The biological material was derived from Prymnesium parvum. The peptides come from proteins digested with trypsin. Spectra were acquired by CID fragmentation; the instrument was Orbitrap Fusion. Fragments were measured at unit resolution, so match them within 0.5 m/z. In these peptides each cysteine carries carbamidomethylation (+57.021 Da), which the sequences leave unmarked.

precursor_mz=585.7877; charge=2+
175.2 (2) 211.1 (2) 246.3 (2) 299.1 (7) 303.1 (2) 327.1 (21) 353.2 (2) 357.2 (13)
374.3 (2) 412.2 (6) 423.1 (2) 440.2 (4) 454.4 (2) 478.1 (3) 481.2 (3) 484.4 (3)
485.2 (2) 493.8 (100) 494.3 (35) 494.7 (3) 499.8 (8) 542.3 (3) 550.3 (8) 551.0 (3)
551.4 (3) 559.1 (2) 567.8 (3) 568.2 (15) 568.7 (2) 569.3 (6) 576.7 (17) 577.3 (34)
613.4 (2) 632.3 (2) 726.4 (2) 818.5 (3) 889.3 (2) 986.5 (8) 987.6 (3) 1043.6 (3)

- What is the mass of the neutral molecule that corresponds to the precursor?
  Multiplying (m/z − 1.00728) by 2 gives a neutral mass of 1169.561 Da.

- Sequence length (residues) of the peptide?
  It contains 11 residues.

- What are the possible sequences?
  1. ALPAGAQEEER (0.99)

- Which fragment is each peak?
  493.8 -> y(9)²⁺, 576.7 -> parent-H2O²⁺, 986.5 -> y(9), 550.3 -> y(10)²⁺, 987.6 -> y(9) iso1, 481.2 -> b(6), 818.5 -> y(7), 353.2 -> b(4), 175.2 -> y(1)

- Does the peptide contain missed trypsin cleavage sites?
  No site was missed.

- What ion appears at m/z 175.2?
  The annotation at m/z 175.2 is y(1), which stands for the last residue (R), charge 1+.

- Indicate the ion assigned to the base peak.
  Assignment for m/z 493.8: y(9)²⁺, i.e. the last 9 residues (PAGAQEEER), charge 2+.